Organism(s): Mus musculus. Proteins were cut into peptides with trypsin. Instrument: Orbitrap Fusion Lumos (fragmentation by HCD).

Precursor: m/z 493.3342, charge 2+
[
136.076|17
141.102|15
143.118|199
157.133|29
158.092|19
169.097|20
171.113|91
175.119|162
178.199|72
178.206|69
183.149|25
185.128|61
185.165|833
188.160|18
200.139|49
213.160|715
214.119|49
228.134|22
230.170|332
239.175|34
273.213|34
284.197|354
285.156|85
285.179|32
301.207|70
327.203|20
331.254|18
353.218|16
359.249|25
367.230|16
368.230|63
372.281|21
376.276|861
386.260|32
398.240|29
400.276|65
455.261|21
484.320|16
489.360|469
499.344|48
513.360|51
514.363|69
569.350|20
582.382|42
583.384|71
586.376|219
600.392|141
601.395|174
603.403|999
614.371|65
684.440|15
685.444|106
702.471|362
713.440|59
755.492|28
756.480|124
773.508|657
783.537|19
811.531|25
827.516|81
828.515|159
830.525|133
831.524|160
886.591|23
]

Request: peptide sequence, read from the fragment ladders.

Precursor neutral mass is 984.654 Da (m/z 493.3342, charge state 2+).

y series, reading in from the C-terminus, initial value water plus a proton (19.018):
y1 376.276: +357.258 = K(+229.16)
y2 489.360: +113.084 = L/I
y3 603.403: +114.043 = N
y4 702.471: +99.068 = V
y5 773.508: +71.037 = A
y6 886.591: +113.083 = L/I
Taking the last y ion from MH+ leaves 99.07 = V

b ladder, starting at 1.007 for a proton, read from the N-terminus:
b2 213.160: +212.153 = a gap (could be L/I + V, in either order)
b3 284.197: +71.037 = A

So the match is VIAVNLK[+229.1629], and its mass works out to 984.653 Da. Note that the steps do not separate L from I.

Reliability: near certain
Labelled peaks: 376.276 (y1), 489.360 (y2), 603.403 (y3), 702.471 (y4), 773.508 (y5), 886.591 (y6), 213.160 (b2), 284.197 (b3), 359.249 (y1-NH3), 586.376 (y3-NH3), 685.444 (y4-NH3), 756.480 (y5-NH3), 185.165 (a2), 143.118 (internal AV-CO), 157.133 (internal IA-CO), 171.113 (internal AV), 185.128 (internal IA), 200.139 (internal NL-CO), 214.119 (internal VN), 228.134 (internal NL), 285.156 (internal AVN), 327.203 (internal VNL), 398.240 (internal IAVN), 230.170 (cleaved tag)